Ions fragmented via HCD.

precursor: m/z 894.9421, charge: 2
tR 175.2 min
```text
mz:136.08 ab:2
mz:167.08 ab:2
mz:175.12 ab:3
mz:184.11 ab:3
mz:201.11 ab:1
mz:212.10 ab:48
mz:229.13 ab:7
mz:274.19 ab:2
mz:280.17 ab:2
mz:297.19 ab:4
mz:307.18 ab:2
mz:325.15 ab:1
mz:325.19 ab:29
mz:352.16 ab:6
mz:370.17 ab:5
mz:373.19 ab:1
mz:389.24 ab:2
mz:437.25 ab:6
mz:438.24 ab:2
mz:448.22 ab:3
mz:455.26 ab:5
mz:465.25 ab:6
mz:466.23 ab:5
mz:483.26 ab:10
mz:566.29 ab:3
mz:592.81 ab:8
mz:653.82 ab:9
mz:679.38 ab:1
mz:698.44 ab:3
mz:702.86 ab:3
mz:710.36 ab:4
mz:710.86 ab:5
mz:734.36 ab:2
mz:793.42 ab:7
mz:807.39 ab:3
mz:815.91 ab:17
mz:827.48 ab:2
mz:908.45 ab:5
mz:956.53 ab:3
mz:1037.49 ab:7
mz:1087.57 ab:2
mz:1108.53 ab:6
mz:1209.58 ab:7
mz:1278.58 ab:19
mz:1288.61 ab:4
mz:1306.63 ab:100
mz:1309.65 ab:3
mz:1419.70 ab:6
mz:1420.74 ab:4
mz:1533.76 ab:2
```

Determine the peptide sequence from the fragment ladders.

The precursor at m/z 894.9421, charge 2+, has a neutral mass of 1787.870 Da.

In the y series, reading runs from the C-terminus and begins at water plus a proton (19.018):
y1 175.12: +156.10 = R
y2 274.19: +99.07 = V
y3 437.25: +163.06 = Y
y4 566.29: +129.04 = E
y5 679.38: +113.09 = L/I
y6 793.42: +114.04 = N
y7 908.45: +115.03 = D
y8 1037.49: +129.04 = E
y9 1108.53: +71.04 = A
y10 1209.58: +101.05 = T
y11 1306.63: +97.05 = P
y12 1419.70: +113.07 = L/I
y13 1533.76: +114.06 = N
Final y -> MH+: 255.12 = a gap of unknown composition

b series from the N-terminal end, starting value H+ (1.007):
b? 370.17: +369.16 = a gap of unknown composition
b? 483.26: +113.09 = L/I

Result: [255.12]NLPTAEDNLEYVR, incomplete where a mass is shown. Leu and Ile weigh the same, so both are written L.

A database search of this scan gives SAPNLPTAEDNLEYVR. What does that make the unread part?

SAP weighs 255.122, for the gap of 255.12.
The peptide's calculated mass is 1787.869 Da.

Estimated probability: 99%
Marked peaks: 1306.63 [y11]; 212.10 [internal PN]; 325.19 [internal PNL]; 815.91 [y14++]; 483.26 [b5]; 653.82 [y11++]; 1209.58 [y10]; 793.42 [y6]; 1037.49 [y8]; 1419.70 [y12]; 1108.53 [y9]; 352.16 [b4-H2O]; 437.25 [y3]; 465.25 [b5-H2O]; 908.45 [y7]; 466.23 [b5-NH3]; 710.86 [y12++ M+1]; 455.26 [a5]; 370.17 [b4]; 1288.61 [y11-H2O]; 710.36 [y12++]; 175.12 [y1]; 184.11 [internal PN-CO]; 807.39 [y14-NH3++]; 566.29 [y4]; 1533.76 [y13]; 136.08 [Y immonium]; 274.19 [y2]; 679.38 [y5]